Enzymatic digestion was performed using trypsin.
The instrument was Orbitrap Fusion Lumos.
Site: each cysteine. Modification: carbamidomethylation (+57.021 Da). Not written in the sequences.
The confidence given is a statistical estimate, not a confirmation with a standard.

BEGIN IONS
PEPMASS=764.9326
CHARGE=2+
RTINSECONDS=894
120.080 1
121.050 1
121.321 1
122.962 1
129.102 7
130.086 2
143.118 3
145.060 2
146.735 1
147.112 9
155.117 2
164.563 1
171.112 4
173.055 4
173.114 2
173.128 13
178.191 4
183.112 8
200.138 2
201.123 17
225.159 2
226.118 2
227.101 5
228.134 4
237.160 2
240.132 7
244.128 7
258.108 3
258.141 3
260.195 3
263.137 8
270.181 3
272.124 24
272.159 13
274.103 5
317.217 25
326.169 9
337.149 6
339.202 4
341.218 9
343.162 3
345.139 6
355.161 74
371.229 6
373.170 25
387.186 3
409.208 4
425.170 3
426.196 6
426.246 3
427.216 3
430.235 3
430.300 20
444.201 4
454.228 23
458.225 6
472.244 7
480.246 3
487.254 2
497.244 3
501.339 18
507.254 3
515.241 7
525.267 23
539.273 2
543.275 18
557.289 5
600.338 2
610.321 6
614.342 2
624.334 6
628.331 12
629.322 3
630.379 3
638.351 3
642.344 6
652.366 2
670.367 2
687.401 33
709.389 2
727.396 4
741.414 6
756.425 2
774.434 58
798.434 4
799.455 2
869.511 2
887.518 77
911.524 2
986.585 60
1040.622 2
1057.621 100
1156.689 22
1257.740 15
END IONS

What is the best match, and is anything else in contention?
DGVTVAVISGEALGIK
Reliability: confident, 99%

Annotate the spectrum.
129.102 is y1-H2O | 130.086 is y1-NH3 | 143.118 is int. VA-CO | 145.060 is a2 | 147.112 is y1 | 171.112 is int. VA | 173.055 is b2 | 173.128 is int. VT-CO | 183.112 is int. VT-H2O | 201.123 is int. VT | 244.128 is a3 | 258.108 is int. GEA | 260.195 is y2 | 270.181 is int. VAV | 272.124 is b3 | 272.159 is int. TVA | 274.103 is int. SGE | 317.217 is y3 | 345.139 is int. SGEA | 355.161 is b4-H2O | 371.229 is int. VTVA | 373.170 is b4 | 387.186 is int. ISGE | 430.300 is y4 | 454.228 is b5-H2O | 472.244 is b5 | 501.339 is y5 | 525.267 is b6-H2O | 543.275 is b6 | 624.334 is b7-H2O | 630.379 is y6 | 642.344 is b7 | 687.401 is y7 | 774.434 is y8 | 869.511 is y9-H2O | 887.518 is y9 | 986.585 is y10 | 1057.621 is y11 | 1156.689 is y12 | 1257.740 is y13

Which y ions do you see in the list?
y1, y2, y3, y4, y5, y6, y7, y8, y9, y10, y11, y12 and y13.

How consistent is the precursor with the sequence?
Theoretical m/z = 764.9327, thus error = -0.1 ppm.

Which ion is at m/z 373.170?
The signal at m/z 373.170 is annotated b4: the first 4 residues (DGVT), charge 1+.